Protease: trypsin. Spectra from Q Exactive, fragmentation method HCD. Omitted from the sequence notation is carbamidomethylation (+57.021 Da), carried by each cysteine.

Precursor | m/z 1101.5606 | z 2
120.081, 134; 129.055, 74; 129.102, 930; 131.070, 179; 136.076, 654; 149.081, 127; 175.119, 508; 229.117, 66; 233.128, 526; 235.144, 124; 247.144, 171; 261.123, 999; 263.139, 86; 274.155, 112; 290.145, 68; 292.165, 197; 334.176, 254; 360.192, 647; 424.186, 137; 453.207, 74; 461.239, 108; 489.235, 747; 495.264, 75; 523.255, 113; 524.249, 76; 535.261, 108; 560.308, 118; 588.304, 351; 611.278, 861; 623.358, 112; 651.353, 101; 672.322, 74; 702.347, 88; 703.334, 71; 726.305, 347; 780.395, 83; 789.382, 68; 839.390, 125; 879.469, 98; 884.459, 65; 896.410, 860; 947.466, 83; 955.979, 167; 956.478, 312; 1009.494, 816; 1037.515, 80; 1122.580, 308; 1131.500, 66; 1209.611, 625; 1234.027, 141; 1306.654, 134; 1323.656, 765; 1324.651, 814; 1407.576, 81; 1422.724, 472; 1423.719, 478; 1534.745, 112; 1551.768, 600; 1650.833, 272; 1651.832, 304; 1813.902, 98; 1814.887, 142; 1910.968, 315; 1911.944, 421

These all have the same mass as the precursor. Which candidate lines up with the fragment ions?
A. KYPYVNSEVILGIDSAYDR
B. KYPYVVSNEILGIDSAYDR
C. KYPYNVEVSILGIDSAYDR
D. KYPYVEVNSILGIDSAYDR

D

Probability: 0.99
Peaks accounted for: imm Y at 136.076; y1 at 175.119; internal-VE at 229.117; internal-YP-CO at 233.128; internal-YV-CO at 235.144; internal-YP at 261.123; internal-YV at 263.139; b2-H2O at 274.155; y2 at 290.145; b2 at 292.165; internal-PYV at 360.192; internal-YPY at 424.186; y3 at 453.207; internal-PYVE at 489.235; internal-YPYV at 523.255; y4 at 524.249; b4-NH3 at 535.261; b10-H2O++ at 588.304; y5 at 611.278; a5 at 623.358; b5 at 651.353; internal-PYVEVN at 702.347; y6 at 726.305; b6 at 780.395; y7 at 839.390; b7 at 879.469; y8 at 896.410; y17-NH3++ at 947.466; y17++ at 955.979; y17++ M+1 at 956.478; y9 at 1009.494; y18++ at 1037.515; y10 at 1122.580; y11 at 1209.611; y12 at 1323.656; y12 M+1 at 1324.651; y13 at 1422.724; y13 M+1 at 1423.719; y14-NH3 at 1534.745; y14 at 1551.768; y15 at 1650.833; y15 M+1 at 1651.832; y16 at 1813.902